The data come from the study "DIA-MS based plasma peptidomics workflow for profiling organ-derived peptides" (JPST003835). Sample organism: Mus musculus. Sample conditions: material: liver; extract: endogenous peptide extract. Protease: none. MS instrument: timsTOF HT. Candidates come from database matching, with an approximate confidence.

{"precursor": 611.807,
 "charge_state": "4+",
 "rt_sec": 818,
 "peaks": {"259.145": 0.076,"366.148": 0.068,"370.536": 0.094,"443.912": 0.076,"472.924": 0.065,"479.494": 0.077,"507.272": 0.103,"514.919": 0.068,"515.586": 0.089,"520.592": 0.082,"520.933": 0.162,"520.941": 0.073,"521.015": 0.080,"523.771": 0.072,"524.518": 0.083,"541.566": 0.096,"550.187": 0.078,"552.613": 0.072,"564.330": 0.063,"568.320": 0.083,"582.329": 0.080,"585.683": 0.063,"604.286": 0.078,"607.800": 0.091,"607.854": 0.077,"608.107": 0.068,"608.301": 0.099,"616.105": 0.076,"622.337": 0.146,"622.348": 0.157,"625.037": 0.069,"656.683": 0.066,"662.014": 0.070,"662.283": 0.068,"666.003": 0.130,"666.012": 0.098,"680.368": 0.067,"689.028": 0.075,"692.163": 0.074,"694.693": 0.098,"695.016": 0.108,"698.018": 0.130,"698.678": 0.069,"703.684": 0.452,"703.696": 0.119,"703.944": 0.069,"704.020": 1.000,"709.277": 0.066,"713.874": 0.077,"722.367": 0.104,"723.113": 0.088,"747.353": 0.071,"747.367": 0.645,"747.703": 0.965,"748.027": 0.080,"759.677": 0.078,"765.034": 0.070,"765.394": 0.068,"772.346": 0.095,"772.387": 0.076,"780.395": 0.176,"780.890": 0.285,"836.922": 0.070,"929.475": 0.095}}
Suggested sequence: (+42.01)-SNKTGGKRSATINSDIANHNMVS, probability 0.90
PTMs: acetylation on the N-terminus
Molecular formula: C98H166N34O37S
Calculated mass: 2443.1874 Da
Explained intensity: 50%
Bonds covered: 7 of 22
Protein: Pleckstrin homology domain-containing family A member 6 (Plekha6, Q7TQG1)
Residues: 2-24
Taxon: Mus musculus
Observed mass: 2443.199 Da
Residues the ladder does not order: N2-I12, N13-D15, A17-N18, H19-N20, V22-S23
Fragment matches:
y7: 772.346
y22³⁺: 772.387
b12²⁺: 622.337
b15²⁺: 780.395
b15³⁺: 520.592
b16²⁺: 836.922
b18²⁺: 929.475
b20³⁺: 703.684
b21³⁺: 747.367
b14-H2O²⁺: 713.874
NHN internal: 366.148
b20³⁺ M+1: 704.020
b21³⁺ M+1: 747.703
b15²⁺ M+1: 780.890